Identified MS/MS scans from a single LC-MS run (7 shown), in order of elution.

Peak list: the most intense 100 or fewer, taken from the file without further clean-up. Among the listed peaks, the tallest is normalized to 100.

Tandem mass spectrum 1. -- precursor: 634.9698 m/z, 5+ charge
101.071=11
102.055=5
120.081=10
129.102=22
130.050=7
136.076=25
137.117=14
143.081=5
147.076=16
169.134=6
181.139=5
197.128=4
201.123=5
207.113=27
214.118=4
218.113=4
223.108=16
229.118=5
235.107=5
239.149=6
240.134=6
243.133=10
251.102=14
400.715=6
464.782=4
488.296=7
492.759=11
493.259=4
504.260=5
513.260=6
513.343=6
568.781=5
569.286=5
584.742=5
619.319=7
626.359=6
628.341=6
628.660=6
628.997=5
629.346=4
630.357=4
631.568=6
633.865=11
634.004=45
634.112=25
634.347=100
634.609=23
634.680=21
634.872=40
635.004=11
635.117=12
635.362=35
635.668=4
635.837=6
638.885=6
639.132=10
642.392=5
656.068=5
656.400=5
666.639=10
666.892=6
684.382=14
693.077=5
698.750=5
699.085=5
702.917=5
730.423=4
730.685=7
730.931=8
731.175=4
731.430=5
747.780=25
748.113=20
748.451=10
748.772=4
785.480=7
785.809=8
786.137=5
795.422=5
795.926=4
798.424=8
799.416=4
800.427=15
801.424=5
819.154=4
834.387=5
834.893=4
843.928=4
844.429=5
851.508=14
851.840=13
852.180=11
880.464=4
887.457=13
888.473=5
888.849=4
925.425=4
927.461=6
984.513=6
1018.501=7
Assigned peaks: 207.113 = a2, 747.780 = y19(3+), 136.076 = immonium Y, 748.113 = y19(3+) M+1, 851.508 = y22(3+), 851.840 = y22(3+) M+1, 101.071 = immonium Q, 852.180 = y22(3+) M+2, 120.081 = immonium F, 748.451 = y19(3+) M+2, 785.809 = y20(3+) M+1, 785.480 = y20(3+), 619.319 = b5, 513.343 = y4, 631.568 = parent-NH3(5+), 656.400 = y17(3+) M+1, 235.107 = b2, 699.085 = y18(3+) M+1, 642.392 = y5, 786.137 = y20(3+) M+2, 102.055 = immonium E, 698.750 = y18(3+), 656.068 = y17(3+), 799.416 = b7-H2O, 464.782 = y8(2+), 819.154 = y21(3+)
Top candidate: AYQKQPTIFQNKKRVLLGETGKEKLPR (strong)
Chemical formula: C143H240N42O39
Error: +1.2 ppm
Matched intensity: 25%
Bonds covered: 10 of 26
Protein: Small ribosomal subunit protein uS17 (RPS11, P62280)
Order not shown by the fragments: A1-Y2, Q3-Q5, N11-E19, T20-K22, K24-R27

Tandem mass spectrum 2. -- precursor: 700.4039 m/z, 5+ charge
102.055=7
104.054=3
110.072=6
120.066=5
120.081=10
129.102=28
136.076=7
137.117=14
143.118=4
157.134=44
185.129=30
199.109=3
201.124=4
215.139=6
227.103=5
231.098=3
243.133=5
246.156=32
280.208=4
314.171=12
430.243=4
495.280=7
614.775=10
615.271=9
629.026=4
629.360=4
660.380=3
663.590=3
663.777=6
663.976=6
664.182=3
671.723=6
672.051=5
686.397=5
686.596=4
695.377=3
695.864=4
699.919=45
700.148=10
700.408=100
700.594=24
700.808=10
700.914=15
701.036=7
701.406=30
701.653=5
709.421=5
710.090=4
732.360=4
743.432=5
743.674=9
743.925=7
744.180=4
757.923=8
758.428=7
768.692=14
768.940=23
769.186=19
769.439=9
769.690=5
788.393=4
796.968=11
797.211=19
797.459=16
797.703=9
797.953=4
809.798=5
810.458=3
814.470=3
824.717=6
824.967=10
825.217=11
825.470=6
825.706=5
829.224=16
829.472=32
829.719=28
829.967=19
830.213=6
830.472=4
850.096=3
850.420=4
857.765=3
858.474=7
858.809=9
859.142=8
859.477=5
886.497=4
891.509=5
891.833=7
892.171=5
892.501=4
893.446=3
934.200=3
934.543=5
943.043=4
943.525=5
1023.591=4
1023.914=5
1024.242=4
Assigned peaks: 700.408 = parent(5+), 157.134 = a2, 246.156 = y2, 185.129 = b2, 314.171 = b3, 120.081 = immonium F, 858.809 = y22(3+) M+1, 859.142 = y22(3+) M+2, 757.923 = y13(2+), 495.280 = y8(2+), 102.055 = immonium E, 758.428 = y13(2+) M+1, 858.474 = y22(3+), 671.723 = y17(3+), 743.432 = b14(2+), 672.051 = y17(3+) M+1, 891.509 = y23(3+), 934.543 = y24(3+) M+1, 859.477 = y22(3+) M+3, 709.421 = y18(3+), 629.026 = y16(3+), 943.043 = y16(2+), 886.497 = y15(2+), 629.360 = y16(3+) M+1, 934.200 = y24(3+)
Top candidate: ALELTGLKVFGNEIKLEKPKGKDSKKERDAR (very strong)
Chemical formula: C154H265N45O47
Error: +2.9 ppm
Matched intensity: 33%
Bonds covered: 12 of 30
Protein: Nucleolin (NCL, P19338)
Order not shown by the fragments: A1-L2, L4-L7, F10-E13, E17-K18, P19-D23, S24-D29, A30-R31

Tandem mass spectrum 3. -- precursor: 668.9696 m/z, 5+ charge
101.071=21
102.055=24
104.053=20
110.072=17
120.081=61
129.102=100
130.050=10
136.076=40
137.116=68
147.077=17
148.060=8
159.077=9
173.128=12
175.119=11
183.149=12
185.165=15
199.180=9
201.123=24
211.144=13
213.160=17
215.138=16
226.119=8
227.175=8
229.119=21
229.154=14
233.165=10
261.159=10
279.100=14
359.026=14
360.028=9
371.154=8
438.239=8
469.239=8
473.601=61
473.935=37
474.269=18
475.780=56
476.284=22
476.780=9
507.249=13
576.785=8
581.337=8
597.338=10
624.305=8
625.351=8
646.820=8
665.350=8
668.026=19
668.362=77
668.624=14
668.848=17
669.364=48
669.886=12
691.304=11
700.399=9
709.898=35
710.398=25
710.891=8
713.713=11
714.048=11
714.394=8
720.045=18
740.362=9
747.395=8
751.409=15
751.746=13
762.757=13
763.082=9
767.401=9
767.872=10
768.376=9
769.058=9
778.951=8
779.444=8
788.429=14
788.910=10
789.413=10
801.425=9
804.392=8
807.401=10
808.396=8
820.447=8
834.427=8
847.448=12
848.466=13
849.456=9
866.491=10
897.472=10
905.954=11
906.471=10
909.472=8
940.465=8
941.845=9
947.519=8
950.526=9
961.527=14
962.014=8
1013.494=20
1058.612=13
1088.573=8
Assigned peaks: 473.601 = y12(3+), 120.081 = immonium F, 475.780 = y8(2+), 136.076 = immonium Y, 473.935 = y12(3+) M+1, 709.898 = y12(2+), 710.398 = y12(2+) M+1, 102.055 = immonium E, 476.284 = y8(2+) M+1, 101.071 = immonium Q, 474.269 = y12(3+) M+2, 751.409 = y19(3+), 961.527 = b16(2+), 751.746 = y19(3+) M+1, 847.448 = b7, 905.954 = y15(2+), 713.713 = y18(3+), 175.119 = y1, 714.048 = y18(3+) M+1, 597.338 = y10(2+), 700.399 = b6-H2O, 767.401 = y13(2+), 469.239 = int DPQK, 665.350 = parent-NH3(5+)
Top candidate: KFLETVELQISLKNYDPQKDKRFSGTVR at M+1 (strong)
Chemical formula: C150H243N41O45
Matched intensity: 33%
Bonds covered: 9 of 27
Protein: Large ribosomal subunit protein uL1 (RPL10A, P62906)
Order not shown by the fragments: K1-E7, L8-Q9, S11-K13, N14-Y15, P17-Q18, K19-D20, K21-V27

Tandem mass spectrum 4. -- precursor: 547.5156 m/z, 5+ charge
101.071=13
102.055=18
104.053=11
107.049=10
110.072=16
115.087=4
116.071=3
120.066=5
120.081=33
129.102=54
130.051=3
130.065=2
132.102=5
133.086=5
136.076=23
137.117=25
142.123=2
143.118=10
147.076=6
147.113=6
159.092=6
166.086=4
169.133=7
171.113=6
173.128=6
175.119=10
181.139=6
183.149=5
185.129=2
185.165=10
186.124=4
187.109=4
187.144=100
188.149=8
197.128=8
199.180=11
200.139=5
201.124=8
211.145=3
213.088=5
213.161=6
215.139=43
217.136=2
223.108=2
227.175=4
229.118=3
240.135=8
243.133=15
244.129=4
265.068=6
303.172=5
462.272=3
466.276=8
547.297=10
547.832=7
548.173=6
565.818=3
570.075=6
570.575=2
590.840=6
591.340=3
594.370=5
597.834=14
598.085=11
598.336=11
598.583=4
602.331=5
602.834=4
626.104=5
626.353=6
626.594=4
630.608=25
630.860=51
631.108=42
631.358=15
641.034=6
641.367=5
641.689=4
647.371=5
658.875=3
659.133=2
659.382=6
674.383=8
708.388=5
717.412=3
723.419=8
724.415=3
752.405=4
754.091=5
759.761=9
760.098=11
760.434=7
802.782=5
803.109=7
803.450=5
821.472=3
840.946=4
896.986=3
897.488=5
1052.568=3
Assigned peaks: 187.144 = a2, 215.139 = b2, 136.076 = immonium Y, 102.055 = immonium E, 101.071 = immonium Q, 760.098 = y18(3+) M+1, 175.119 = y1, 759.761 = y18(3+), 197.128 = b2-H2O, 723.419 = y5, 188.149 = a2 M+1, 466.276 = y3, 760.434 = y18(3+) M+2, 590.840 = y9(2+), 641.034 = y15(3+), 594.370 = y4, 897.488 = b15-NH3(2+), 641.367 = y15(3+) M+1, 647.371 = y10(2+), 802.782 = y19(3+), 1052.568 = y8, 591.340 = y9(2+) M+1, 462.272 = y7(2+), 896.986 = y14(2+)
Top candidate: TLLEEKVKLEEQLKETVEKYKR (very strong)
Chemical formula: C122H209N31O39
Error: +3.4 ppm
Matched intensity: 33%
Bonds covered: 13 of 21
Protein: GrpE protein homolog 1, mitochondrial (GRPEL1, Q9HAV7)
Order not shown by the fragments: T1-L2, E5-V7, L9-Q12, T16-V17, Y20-K21

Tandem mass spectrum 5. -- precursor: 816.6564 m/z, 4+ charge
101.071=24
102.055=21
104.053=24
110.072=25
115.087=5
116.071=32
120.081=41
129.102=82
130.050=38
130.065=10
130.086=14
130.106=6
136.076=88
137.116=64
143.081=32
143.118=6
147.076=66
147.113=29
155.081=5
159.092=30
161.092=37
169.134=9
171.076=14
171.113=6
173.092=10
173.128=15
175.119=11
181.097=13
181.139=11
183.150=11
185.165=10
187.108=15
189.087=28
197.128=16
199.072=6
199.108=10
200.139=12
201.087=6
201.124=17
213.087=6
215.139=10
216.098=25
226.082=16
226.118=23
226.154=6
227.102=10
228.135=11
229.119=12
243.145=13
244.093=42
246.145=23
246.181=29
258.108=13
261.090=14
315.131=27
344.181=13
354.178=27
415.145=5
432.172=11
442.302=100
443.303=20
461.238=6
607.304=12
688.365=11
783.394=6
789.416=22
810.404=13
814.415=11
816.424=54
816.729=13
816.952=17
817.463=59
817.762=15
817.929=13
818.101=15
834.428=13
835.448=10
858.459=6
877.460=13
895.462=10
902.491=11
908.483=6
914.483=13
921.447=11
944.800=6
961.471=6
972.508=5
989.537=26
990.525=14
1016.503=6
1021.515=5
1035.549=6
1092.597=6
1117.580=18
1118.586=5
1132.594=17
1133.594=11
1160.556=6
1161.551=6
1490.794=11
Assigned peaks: 442.302 = y4, 129.102 = y1-H2O, 161.092 = a2, 159.092 = immonium W, 147.113 = y1, 246.181 = y2, 189.087 = b2, 315.131 = int NEA, 989.537 = y9, 104.053 = immonium M, 101.071 = immonium Q, 789.416 = y7, 102.055 = immonium E, 443.303 = y4 M+1, 1117.580 = y10, 173.128 = y3(2+), 130.086 = y1-NH3, 171.076 = b2-H2O, 834.428 = y21(3+), 877.460 = y22(3+), 432.172 = b4, 902.491 = y8, 688.365 = y6, 944.800 = y24(3+), 1092.597 = y19(2+), 1118.586 = y10 M+1, 415.145 = b4-NH3, 972.508 = y9-NH3
Top candidate: STNEAMEWMNNKLNLQNKQSLTMDPVVK (very strong)
Chemical formula: C138H227N39O46S3
Error: +5.5 ppm
Matched intensity: 35%
Bonds covered: 14 of 27
Protein: Heat shock 70 kDa protein 4 (HSPA4, P34932)
Order not shown by the fragments: S1-T2, N3-E4, A5-M6, W8-M9, N10-K18, M23-D24

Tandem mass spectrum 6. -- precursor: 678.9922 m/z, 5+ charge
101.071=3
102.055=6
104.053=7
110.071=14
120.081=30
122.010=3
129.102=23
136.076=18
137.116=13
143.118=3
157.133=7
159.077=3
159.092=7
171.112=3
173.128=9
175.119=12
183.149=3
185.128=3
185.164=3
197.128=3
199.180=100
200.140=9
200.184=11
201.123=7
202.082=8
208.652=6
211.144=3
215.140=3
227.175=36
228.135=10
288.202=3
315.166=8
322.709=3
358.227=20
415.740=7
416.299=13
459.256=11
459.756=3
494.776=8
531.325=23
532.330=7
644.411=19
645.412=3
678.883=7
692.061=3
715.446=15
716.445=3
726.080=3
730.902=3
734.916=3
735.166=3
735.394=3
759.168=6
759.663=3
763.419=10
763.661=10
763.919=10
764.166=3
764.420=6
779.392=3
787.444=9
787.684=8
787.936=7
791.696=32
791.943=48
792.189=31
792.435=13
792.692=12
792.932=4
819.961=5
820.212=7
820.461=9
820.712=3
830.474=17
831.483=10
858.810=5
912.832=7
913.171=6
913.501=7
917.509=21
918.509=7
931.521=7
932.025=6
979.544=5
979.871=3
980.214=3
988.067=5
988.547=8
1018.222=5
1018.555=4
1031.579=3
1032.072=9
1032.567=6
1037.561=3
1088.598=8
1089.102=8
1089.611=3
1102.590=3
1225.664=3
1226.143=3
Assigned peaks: 199.180 = a2, 227.175 = b2, 120.081 = immonium F, 531.325 = y4, 917.509 = y8, 358.227 = y6(2+), 644.411 = y5, 136.076 = immonium Y, 830.474 = y7, 715.446 = y6, 416.299 = y3, 175.119 = y1, 200.184 = a2 M+1, 459.256 = y8(2+), 228.135 = int IN, 831.483 = y7 M+1, 173.128 = int SL-CO, 200.140 = y3-NH3(2+), 315.166 = int INS, 988.547 = y9, 494.776 = y9(2+), 202.082 = int NS, 532.330 = y4 M+1, 157.133 = int AL-CO, 913.501 = y23(3+) M+2, 201.123 = int SL, 912.832 = y23(3+), 918.509 = y8 M+1, 415.740 = y7(2+), 102.055 = immonium E, 913.171 = y23(3+) M+1, 208.652 = y3(2+), 979.544 = y25(3+), 988.067 = b16(2+), 645.412 = y5 M+1, 979.871 = y25(3+) M+1, 1102.590 = y10, 288.202 = y2, 459.756 = y8(2+) M+1, 692.061 = y18(3+), 980.214 = y25(3+) M+2, 716.445 = y6 M+1, 185.128 = int AL, 322.709 = y5(2+), 159.077 = int AS
Top candidate: LIINSLYKNKEIFLRELISNASDALDKIR at M+1 (strong)
Chemical formula: C153H257N41O45
Matched intensity: 55%
Bonds covered: 15 of 28
Protein: Endoplasmin (HSP90B1, P14625)
Order not shown by the fragments: I3-N4, S5-L6, Y7-E11, I12-E16, L17-S19

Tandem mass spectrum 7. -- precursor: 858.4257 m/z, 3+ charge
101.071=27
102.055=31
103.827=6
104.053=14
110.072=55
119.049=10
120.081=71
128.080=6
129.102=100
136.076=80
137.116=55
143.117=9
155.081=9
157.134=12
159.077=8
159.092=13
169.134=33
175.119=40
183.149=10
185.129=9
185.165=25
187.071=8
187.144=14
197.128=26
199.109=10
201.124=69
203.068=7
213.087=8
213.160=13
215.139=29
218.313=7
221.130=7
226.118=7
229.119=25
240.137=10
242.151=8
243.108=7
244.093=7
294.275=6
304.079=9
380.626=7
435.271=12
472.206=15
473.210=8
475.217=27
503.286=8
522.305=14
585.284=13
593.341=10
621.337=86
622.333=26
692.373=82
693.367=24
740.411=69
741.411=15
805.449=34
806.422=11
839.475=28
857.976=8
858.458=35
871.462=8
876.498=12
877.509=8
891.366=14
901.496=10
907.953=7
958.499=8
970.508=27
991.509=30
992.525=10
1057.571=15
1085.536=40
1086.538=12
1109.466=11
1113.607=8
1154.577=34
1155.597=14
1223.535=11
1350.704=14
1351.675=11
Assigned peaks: 120.081 = immonium F, 740.411 = y6, 201.124 = a2, 175.119 = y1, 1085.536 = y9, 102.055 = immonium E, 839.475 = y7, 101.071 = immonium Q, 970.508 = y8, 229.119 = b2, 741.411 = y6 M+1, 472.206 = b4, 104.053 = immonium M, 522.305 = y4, 585.284 = b5, 1086.538 = y9 M+1, 435.271 = y3, 593.341 = y5, 473.210 = b4 M+1
Top candidate: DIQDLKFGVEQ(deam)DVDMVFASFIR (strong) / DIQDLKFGVEQDVDMVFASFIR at M+1 (very weak)
The 1 Da shift has two readings: isotope or deamidation.
Chemical formula: C116H177N27O37S
Error: +1.3 ppm
Matched intensity: 31%
Bonds covered: 11 of 21
Protein: Pyruvate kinase PKM (PKM, P14618)
Order not shown by the fragments: D1-I2, Q3-D4, K6-V13, F20-I21

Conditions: Origin (species): Homo sapiens. Experimental condition: material: cell lysate; method: SILAC, Q Exactive; silac pair: MCF-10A vs MCF-7. The protein sample was treated with trypsin for digestion. Fragmentation method: HCD.